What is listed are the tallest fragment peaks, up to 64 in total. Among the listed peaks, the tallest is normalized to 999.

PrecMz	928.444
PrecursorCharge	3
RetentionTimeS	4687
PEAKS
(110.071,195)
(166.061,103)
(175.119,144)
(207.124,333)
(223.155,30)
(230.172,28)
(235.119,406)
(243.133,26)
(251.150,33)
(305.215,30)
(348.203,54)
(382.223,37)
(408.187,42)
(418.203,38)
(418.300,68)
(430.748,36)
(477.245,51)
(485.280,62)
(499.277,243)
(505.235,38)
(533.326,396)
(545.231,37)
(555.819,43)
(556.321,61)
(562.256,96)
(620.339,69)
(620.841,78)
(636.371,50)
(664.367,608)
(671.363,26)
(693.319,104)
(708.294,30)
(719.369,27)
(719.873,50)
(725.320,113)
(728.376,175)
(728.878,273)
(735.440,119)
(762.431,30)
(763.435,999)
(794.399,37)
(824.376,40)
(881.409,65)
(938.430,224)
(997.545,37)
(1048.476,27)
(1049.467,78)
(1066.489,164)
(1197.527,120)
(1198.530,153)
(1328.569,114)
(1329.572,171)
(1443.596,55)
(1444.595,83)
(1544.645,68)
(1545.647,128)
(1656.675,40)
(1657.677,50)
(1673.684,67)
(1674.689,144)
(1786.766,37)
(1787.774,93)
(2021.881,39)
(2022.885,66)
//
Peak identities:
y1 175.119
y4 418.203
y5 505.235
y6 562.256
y7 725.320
y9 881.409
y10 938.430
y11 1066.489
y12 1197.527
y13 1328.569
y14 1443.596
y15 1544.645
y16 1673.684
y17 1786.766
b1 418.300
b2 533.326
b3 664.367
b4 763.435
b6 997.545
b6^2+ 499.277
b7^2+ 555.819
b8^2+ 620.339
b10^2+ 728.376
y6-NH3 545.231
y7-NH3 708.294
y11-H2O 1048.476
y11-NH3 1049.467
y16-NH3 1656.675
b10-H2O^2+ 719.369
a3 636.371
a4 735.440
int. PH-CO 207.124
int. HL-CO 223.155
int. PH 235.119
int. LE 243.133
int. HL 251.150
int. PHL 348.203
int. PHLE 477.245
int. PHLETD 693.319
immonium H 110.071
cleaved tag 305.215
b8^2+ isotope 620.841
b10^2+ isotope 728.878
y12 isotope 1198.530
y13 isotope 1329.572
y14 isotope 1444.595
y16-NH3 isotope 1657.677
Best hit: [TMTpro]-LDMVPHLETDMMQGGVYGSGGER (prob. 99%)
Chemical formula: C111[13C]7H188N30[15N]2O39S3; Calculated monoisotopic mass: 2782.3049 Da; Explained intensity: 86%; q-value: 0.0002; Source protein: A-kinase anchor protein 8-like (AKAP8L, Q9ULX6); Residues: 99-121; Precursor neutral mass: 2782.310 Da

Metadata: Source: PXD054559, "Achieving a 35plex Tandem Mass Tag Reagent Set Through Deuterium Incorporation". Taxonomy: Homo sapiens. Sample details: material: cells. The proteins were cleaved with trypsin. Fragmentation | HCD.